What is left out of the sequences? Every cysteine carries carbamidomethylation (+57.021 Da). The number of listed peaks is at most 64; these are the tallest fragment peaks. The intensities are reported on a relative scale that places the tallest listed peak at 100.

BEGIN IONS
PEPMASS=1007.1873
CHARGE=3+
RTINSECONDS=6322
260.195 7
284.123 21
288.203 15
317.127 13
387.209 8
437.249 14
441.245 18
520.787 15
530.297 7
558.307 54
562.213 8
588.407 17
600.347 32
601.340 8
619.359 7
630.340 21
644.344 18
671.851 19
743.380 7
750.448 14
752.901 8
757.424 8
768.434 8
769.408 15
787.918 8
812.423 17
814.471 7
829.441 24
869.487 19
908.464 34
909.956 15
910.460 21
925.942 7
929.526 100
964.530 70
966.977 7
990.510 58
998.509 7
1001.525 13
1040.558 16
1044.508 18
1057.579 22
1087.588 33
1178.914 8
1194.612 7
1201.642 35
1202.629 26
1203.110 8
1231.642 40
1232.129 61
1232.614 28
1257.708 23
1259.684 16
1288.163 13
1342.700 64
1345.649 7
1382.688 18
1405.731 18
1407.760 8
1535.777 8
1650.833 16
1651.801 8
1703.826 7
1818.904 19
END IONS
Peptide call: KQGMLPLTFANPADYDSIQPEDKLSLK
Est. probability: 99%
Other contenders: n/a
Error: +0.9 ppm
Source protein: aconitate hydratase (NEMVEDRAFT_v1g179073, A7RKR4)
Residues: 604-630
Taxon: Nematostella vectensis
Observed mass: 3018.540 Da
Order not fixed by the main ion series: K1-M4, P6-L7, F9-A10, P12-A13, Y15-D16, S17-I18, P20-D22, K23-S25, L26-K27
Peak identities: y2 (260.195), y5 (588.407), y8 (929.526), y9 (1057.579), y11 (1257.708), y13 (1535.777), y14 (1650.833), y16 (1818.904), y16²⁺ (909.956), y17²⁺ (966.977), y22²⁺ (1231.642), y23²⁺ (1288.163), b5 (558.307), b7 (768.434), b8 (869.487), b10 (1087.588), b11 (1201.642), y7-H2O (814.471), y9-NH3 (1040.558), y9-NH3²⁺ (520.787), y15-H2O (1703.826), b7-H2O (750.448), precursor-NH3³⁺ (1001.525), internal PAD (284.123), internal QGM (317.127), internal PLTFA (530.297), internal PADYD (562.213), y16²⁺ 13C (910.460)

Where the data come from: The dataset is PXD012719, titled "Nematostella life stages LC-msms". Organism(s): Nematostella vectensis. Cleavage enzyme: trypsin. Instrument = Q Exactive; fragmentation = HCD.